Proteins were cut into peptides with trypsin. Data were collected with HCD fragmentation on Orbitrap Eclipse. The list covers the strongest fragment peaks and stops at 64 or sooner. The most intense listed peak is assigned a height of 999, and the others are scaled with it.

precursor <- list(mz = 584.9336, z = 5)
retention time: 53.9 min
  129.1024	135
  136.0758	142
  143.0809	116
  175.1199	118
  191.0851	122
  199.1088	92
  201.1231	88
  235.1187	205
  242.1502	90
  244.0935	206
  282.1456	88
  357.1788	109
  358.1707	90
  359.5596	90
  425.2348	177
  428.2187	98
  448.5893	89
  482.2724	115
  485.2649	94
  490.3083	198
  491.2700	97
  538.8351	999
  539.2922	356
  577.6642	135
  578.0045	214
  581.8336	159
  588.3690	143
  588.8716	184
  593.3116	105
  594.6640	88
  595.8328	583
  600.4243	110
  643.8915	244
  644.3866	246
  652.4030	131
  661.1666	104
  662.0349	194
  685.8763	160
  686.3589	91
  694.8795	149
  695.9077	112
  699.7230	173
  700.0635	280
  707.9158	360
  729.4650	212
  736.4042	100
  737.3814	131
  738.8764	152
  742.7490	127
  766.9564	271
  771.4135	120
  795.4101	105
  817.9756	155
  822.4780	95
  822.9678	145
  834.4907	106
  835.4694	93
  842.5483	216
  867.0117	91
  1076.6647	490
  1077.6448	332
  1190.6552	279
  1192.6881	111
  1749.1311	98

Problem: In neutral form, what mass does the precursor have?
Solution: M = (m/z − 1.00728) × 5 = 2919.632 Da.

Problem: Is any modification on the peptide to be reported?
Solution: No modifications to list.

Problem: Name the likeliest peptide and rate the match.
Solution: NELKIHNIDIPTTQQVPHIEALLKR
Match confidence: very high, 99%

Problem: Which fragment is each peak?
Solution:
y1: 175.1199
int PT: 199.1088
int PH: 235.1187
b2: 244.0935
b3: 357.1788
int TQQ: 358.1707
y9^3: 359.5596
b7^2: 425.2348
int PTTQ: 428.2187
y8^2: 490.3083
y9^2: 538.8351
b9^2: 539.2922
y15^3: 577.6642
y10^2: 588.3690
y10^2 13C: 588.8716
b10^2: 595.8328
y5: 600.4243
y11-NH3^2: 643.8915
y11^2: 652.4030
b12-H2O^2: 685.8763
b12^2: 694.8795
y12-NH3^2: 707.9158
y6: 729.4650
b13-H2O^2: 736.4042
y13^2: 766.9564
y7: 842.5483
y9: 1076.6647
b10: 1190.6552

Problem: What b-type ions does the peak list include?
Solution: b2, b3, b7, b9, b10 and b12.